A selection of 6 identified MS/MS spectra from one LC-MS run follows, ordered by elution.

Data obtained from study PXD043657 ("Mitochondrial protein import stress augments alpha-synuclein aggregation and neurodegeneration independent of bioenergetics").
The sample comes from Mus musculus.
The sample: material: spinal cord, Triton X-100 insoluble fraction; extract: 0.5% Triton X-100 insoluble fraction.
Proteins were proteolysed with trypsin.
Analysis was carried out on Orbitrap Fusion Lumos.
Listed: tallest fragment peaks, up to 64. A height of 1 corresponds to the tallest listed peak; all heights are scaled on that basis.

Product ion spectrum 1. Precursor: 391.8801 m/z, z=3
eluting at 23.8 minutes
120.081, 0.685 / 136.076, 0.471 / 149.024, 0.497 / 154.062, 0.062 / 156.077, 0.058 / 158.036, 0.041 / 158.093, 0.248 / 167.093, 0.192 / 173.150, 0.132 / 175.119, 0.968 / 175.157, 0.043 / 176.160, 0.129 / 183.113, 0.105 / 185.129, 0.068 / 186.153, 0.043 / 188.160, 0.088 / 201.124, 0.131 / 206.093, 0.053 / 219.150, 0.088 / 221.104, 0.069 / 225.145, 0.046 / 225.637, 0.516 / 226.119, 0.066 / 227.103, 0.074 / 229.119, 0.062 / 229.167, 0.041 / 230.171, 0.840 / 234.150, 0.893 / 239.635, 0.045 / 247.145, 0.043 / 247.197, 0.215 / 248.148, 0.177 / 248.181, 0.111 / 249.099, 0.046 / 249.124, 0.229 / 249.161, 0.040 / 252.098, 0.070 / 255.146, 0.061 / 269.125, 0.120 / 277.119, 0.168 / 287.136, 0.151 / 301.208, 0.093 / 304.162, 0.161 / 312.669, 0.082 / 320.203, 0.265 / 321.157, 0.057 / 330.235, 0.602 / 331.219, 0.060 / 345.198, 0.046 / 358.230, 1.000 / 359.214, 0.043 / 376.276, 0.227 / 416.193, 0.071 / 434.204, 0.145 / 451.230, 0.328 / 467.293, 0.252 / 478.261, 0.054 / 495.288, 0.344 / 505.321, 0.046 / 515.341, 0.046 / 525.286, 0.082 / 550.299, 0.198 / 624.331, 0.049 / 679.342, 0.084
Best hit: [TMT6plex]-QHEVFER, 0.99
Error: +3.7 ppm
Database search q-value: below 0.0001
Protein match: Spectrin alpha chain, erythrocytic 1 (Spta1, P08032)
Taxon: Mus musculus
Fragment matches:
| m/z | ion |
|---|---|
| 120.081 | imm. F |
| 158.093 | y1-NH3 |
| 175.119 | y1 |
| 201.124 | internal-EV-CO |
| 219.150 | internal-VF-CO |
| 226.119 | y3^2 |
| 229.119 | internal-EV |
| 230.171 | cleaved tag |
| 239.635 | b2-NH3^2 |
| 247.145 | internal-VF |
| 248.148 | b2^2 |
| 249.124 | internal-FE-CO |
| 277.119 | internal-FE |
| 287.136 | y2-NH3 |
| 304.162 | y2 |
| 312.669 | b3^2 |
| 330.235 | a1 |
| 358.230 | b1 |
| 434.204 | y3-NH3 |
| 451.230 | y3 |
| 467.293 | a2 |
| 478.261 | b2-NH3 |
| 495.288 | b2 |
| 550.299 | y4 |
| 624.331 | b3 |
| 679.342 | y5 |

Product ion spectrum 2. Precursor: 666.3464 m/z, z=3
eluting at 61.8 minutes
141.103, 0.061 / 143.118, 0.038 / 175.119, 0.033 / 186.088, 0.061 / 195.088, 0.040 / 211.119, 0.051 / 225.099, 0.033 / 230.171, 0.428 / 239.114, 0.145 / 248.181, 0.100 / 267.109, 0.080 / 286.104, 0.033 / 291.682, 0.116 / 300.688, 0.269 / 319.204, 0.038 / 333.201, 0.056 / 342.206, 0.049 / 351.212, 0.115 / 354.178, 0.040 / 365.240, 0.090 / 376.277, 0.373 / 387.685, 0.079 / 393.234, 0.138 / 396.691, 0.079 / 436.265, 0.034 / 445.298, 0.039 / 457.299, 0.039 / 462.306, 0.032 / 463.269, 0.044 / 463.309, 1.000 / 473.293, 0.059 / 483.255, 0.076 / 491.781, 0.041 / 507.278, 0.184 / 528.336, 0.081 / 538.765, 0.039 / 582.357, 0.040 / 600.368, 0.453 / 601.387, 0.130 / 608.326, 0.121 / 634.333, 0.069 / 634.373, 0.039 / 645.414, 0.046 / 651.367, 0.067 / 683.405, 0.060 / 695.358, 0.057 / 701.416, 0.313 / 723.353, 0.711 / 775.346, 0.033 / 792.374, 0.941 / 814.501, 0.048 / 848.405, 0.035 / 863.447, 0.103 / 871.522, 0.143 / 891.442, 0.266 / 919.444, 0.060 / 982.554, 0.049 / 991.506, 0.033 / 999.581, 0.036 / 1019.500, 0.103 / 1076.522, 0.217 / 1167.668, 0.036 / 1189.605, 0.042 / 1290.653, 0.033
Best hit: [TMT6plex]-LNAHGQDIATC[Carbamidomethyl]ANNLR, 0.90
Error: +3.1 ppm
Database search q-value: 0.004
Protein match: Mitogen-activated protein kinase kinase kinase 13 (Map3k13, Q1HKZ5)
Taxon: Mus musculus
Fragment matches:
| m/z | ion |
|---|---|
| 175.119 | y1 |
| 230.171 | cleaved tag |
| 333.201 | b4^2 |
| 457.299 | b2 |
| 483.255 | b7^2 |
| 528.336 | b3 |
| 848.405 | y7 |
| 919.444 | y8 |

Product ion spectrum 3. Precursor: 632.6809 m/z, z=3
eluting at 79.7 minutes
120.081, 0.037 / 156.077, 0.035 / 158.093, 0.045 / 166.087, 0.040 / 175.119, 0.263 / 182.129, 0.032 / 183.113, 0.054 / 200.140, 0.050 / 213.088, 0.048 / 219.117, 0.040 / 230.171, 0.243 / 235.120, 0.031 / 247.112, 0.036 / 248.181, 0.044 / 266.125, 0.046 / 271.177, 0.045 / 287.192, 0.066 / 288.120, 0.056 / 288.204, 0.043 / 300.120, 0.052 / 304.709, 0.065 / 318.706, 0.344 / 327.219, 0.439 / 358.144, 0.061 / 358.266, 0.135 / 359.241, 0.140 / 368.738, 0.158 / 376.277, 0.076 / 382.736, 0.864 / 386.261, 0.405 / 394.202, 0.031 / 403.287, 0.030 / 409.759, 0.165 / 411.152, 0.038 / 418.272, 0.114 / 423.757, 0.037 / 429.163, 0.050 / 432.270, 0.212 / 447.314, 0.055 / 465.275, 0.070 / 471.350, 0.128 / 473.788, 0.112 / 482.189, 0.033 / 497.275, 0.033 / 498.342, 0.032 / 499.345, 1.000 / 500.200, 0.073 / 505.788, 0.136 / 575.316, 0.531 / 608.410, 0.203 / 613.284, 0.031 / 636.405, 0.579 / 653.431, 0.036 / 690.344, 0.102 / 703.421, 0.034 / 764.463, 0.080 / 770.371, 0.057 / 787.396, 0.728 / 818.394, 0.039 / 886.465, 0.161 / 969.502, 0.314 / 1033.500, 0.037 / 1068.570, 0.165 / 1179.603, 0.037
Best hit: [TMT6plex]-GVLHQVM[Oxidation]VPDSEALR, 0.99
Error: +3.7 ppm
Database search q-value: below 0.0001
Protein match: DnaJ homolog subfamily C member 11 (Dnajc11, Q5U458)
Taxon: Mus musculus
Fragment matches:
| m/z | ion |
|---|---|
| 158.093 | y1-NH3 |
| 175.119 | y1 |
| 213.088 | internal-PD |
| 219.117 | internal-VM[Oxidation]-CO |
| 230.171 | cleaved tag |
| 247.112 | internal-VM[Oxidation] |
| 266.125 | internal-HQ |
| 271.177 | y2-NH3 |
| 287.192 | b1 |
| 288.120 | internal-SEA |
| 288.204 | y2 |
| 300.120 | internal-PDS |
| 318.706 | b4^2 |
| 358.266 | a2 |
| 359.241 | y3 |
| 382.736 | b5^2 |
| 386.261 | b2 |
| 394.202 | y7^2 |
| 423.757 | b6-NH3^2 |
| 429.163 | internal-PDSE |
| 432.270 | b6^2 |
| 471.350 | a3 |
| 497.275 | b7-NH3^2 |
| 499.345 | b3 |
| 500.200 | internal-PDSEA |
| 505.788 | b7^2 |
| 575.316 | y5 |
| 608.410 | a4 |
| 613.284 | internal-PDSEAL |
| 636.405 | b4 |
| 690.344 | y6 |
| 764.463 | b5 |
| 770.371 | y7-NH3 |
| 787.396 | y7 |
| 886.465 | y8 |
| 969.502 | y9-CH4SO |
| 1033.500 | y9 |
| 1068.570 | y10-CH4SO |

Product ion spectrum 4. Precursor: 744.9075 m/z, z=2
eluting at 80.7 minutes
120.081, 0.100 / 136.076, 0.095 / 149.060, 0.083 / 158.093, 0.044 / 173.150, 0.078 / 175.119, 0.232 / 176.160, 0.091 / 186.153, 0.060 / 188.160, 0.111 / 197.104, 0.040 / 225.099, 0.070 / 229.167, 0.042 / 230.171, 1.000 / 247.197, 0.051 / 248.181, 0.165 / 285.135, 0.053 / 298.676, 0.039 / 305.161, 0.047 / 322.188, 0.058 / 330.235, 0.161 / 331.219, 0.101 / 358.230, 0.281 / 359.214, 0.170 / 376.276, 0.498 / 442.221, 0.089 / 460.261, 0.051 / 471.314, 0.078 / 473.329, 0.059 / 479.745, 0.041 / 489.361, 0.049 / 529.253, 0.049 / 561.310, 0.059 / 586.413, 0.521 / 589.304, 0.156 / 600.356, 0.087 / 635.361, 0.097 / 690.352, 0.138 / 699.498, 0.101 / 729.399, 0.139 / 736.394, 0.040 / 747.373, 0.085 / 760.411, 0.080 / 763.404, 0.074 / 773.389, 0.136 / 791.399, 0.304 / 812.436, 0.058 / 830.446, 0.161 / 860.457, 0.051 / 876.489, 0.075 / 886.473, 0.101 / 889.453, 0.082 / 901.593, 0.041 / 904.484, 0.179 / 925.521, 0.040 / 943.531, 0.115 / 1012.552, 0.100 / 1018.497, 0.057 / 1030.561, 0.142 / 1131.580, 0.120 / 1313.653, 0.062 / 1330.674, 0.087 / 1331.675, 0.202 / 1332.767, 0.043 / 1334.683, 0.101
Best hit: [TMT6plex]-QIEETLSHFR, 0.99
Error: +4.6 ppm
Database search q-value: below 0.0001
Protein match: Hexokinase-1 (Hk1, P17710)
Taxon: Mus musculus
Fragment matches:
| m/z | ion |
|---|---|
| 120.081 | imm. F |
| 158.093 | y1-NH3 |
| 175.119 | y1 |
| 230.171 | cleaved tag |
| 305.161 | y2-NH3 |
| 322.188 | y2 |
| 330.235 | a1 |
| 358.230 | b1 |
| 442.221 | y3-NH3 |
| 471.314 | b2 |
| 529.253 | y4-NH3 |
| 600.356 | b3 |
| 729.399 | b4 |
| 736.394 | prec-NH3^2 |
| 760.411 | y6 |
| 812.436 | b5-H2O |
| 830.446 | b5 |
| 889.453 | y7 |
| 925.521 | b6-H2O |
| 943.531 | b6 |
| 1012.552 | b7-H2O |
| 1018.497 | y8 |
| 1030.561 | b7 |
| 1131.580 | y9 |
Probably mixed in: [TMT6plex]-ETETTLPIK[TMT6plex], charge 2, m/z 745.45; its peaks: y1 376.276, b2 460.261, y2 489.361, y3 586.413, b3 589.304, b4 690.352, y4 699.498, b5 791.399, y6 901.593, b6 904.484

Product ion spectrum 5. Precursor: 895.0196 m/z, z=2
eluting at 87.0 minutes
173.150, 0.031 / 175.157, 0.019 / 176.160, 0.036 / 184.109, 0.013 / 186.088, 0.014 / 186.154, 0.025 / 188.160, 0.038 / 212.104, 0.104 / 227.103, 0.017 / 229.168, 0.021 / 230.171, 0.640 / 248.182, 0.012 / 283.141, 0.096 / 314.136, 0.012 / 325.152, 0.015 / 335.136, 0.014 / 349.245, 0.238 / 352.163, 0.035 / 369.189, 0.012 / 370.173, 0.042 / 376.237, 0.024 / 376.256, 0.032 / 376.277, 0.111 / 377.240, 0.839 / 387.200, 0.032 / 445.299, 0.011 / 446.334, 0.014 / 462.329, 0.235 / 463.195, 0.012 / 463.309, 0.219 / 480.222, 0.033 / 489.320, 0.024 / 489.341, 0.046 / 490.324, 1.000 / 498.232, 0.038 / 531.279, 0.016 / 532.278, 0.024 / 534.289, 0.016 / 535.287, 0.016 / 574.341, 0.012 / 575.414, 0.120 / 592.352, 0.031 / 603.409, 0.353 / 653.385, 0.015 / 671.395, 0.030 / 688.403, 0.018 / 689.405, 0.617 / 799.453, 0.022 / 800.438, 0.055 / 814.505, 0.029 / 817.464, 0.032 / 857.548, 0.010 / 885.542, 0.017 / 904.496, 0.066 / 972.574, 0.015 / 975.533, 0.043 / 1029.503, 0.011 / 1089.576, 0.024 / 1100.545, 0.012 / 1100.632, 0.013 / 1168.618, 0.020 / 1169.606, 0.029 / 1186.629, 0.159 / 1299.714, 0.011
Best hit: [TMT6plex]-FLIPNASQPESK[TMT6plex], 0.99
Error: +3.3 ppm
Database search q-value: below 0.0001
Protein match: 14-3-3 protein zeta/delta (Ywhaz, P63101)
Taxon: Mus musculus
Fragment matches:
| m/z | ion |
|---|---|
| 184.109 | internal-PN-CO |
| 186.088 | internal-NA |
| 212.104 | internal-PN |
| 227.103 | internal-PE |
| 230.171 | cleaved tag |
| 283.141 | internal-PNA |
| 314.136 | internal-PES |
| 349.245 | a1 |
| 370.173 | internal-PNAS |
| 376.277 | y1 |
| 377.240 | b1 |
| 445.299 | y2-H2O |
| 462.329 | a2 |
| 463.309 | y2 |
| 490.324 | b2 |
| 498.232 | internal-PNASQ |
| 574.341 | y3-H2O |
| 575.414 | a3 |
| 592.352 | y3 |
| 603.409 | b3 |
| 671.395 | y4-H2O |
| 689.405 | y4 |
| 799.453 | y5-H2O |
| 800.438 | y5-NH3 |
| 814.505 | b5 |
| 817.464 | y5 |
| 857.548 | a6 |
| 885.542 | b6 |
| 904.496 | y6 |
| 972.574 | b7 |
| 975.533 | y7 |
| 1089.576 | y8 |
| 1100.632 | b8 |
| 1168.618 | y9-H2O |
| 1169.606 | y9-NH3 |
| 1186.629 | y9 |
| 1299.714 | y10 |

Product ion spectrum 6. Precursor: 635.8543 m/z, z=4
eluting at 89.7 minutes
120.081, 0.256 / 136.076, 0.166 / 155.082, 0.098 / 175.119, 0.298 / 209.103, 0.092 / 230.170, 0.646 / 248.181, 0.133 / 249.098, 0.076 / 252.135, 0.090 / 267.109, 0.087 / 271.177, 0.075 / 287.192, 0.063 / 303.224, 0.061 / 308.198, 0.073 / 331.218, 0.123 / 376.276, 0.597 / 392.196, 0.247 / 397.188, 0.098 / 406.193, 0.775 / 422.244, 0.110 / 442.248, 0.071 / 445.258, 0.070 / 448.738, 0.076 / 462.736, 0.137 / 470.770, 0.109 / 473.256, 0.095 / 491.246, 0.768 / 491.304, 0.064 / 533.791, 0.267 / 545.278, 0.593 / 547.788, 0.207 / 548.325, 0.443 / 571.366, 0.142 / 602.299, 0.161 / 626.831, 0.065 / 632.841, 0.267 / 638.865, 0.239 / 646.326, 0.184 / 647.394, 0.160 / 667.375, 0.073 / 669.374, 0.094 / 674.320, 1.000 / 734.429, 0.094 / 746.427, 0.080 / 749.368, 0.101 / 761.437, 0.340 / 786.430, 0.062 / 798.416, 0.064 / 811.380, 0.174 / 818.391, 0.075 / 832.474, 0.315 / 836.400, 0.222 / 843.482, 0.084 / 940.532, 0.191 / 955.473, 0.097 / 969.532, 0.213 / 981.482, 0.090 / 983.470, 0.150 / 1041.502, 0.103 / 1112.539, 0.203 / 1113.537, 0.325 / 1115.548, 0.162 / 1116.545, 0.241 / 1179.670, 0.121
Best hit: [TMT6plex]-AEDEHLGILGPPIHANVGDK[TMT6plex], 0.99
Error: +3.2 ppm
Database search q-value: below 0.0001
Protein match: Ceruloplasmin (Cp, Q61147)
Taxon: Mus musculus
Fragment matches:
| m/z | ion |
|---|---|
| 155.082 | internal-GP |
| 209.103 | internal-HA |
| 230.170 | cleaved tag |
| 249.098 | internal-EH-H2O |
| 252.135 | internal-GPP |
| 267.109 | internal-EH |
| 308.198 | internal-PPI |
| 376.276 | y1 |
| 397.188 | b5-H2O^2 |
| 406.193 | b5^2 |
| 445.258 | internal-PPIH |
| 462.736 | b6^2 |
| 491.246 | b7^2 |
| 491.304 | y2 |
| 545.278 | b3 |
| 547.788 | b8^2 |
| 548.325 | y3 |
| 632.841 | b10^2 |
| 638.865 | y10^2 |
| 646.326 | a4 |
| 647.394 | y4 |
| 667.375 | y11^2 |
| 674.320 | b4 |
| 761.437 | y5 |
| 786.430 | b13^2 |
| 811.380 | b5 |
| 832.474 | y6 |
| 969.532 | y7 |
| 981.482 | b7 |
| 1179.670 | y9 |